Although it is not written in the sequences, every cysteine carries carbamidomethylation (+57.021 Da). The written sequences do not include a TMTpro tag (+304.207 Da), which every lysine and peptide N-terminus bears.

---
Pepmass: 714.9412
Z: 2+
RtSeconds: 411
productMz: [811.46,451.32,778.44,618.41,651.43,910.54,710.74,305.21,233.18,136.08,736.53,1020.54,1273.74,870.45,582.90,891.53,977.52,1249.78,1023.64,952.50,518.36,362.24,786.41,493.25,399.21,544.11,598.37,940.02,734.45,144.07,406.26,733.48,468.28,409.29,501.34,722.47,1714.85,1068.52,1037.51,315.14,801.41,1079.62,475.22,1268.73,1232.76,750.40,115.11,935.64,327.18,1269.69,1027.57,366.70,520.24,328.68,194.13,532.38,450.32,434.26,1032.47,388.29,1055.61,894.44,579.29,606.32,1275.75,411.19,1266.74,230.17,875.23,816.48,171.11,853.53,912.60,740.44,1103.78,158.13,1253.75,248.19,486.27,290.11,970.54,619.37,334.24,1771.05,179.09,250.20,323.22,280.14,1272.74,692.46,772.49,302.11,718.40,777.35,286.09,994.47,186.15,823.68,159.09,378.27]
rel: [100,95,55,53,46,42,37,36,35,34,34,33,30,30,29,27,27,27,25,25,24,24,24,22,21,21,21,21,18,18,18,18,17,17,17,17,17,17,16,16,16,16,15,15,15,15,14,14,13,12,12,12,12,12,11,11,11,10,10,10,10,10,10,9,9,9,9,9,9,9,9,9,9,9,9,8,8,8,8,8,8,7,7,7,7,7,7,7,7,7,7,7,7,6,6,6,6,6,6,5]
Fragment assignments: 451.32 y1 +K, 651.43 y3 +LS, 811.46 y4 +C, 910.54 y5 +V, 406.26 b1 +T, 618.41 b3 +LV, 778.44 b4 +C, 891.53 b5 +L, 501.34 b2-H2O, 378.27 a1, 486.27 internal LVCL, 305.21 whole tag
Assignment: TLVCLSK [near certain, 99%]
Molecular formula: C51[13C]14H115N11[15N]4O17S
Theoretical neutral mass: 1427.8667 Da
Cleavages seen: 6 of 6
Protein: Conserved oligomeric Golgi complex subunit 3 (COG3, Q96JB2)
Location: 561-567
Species: Homo sapiens
Precursor neutral mass: 1427.868 Da

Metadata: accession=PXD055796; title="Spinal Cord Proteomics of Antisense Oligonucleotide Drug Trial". The sample was prepared from Homo sapiens. Sample conditions: run type: fraction series; material: spinal cord tissue; extract: high-pH reversed-phase peptide fraction; fraction: 28. The protease here was trypsin. Fragmentation by HCD; spectra measured on Orbitrap Astral.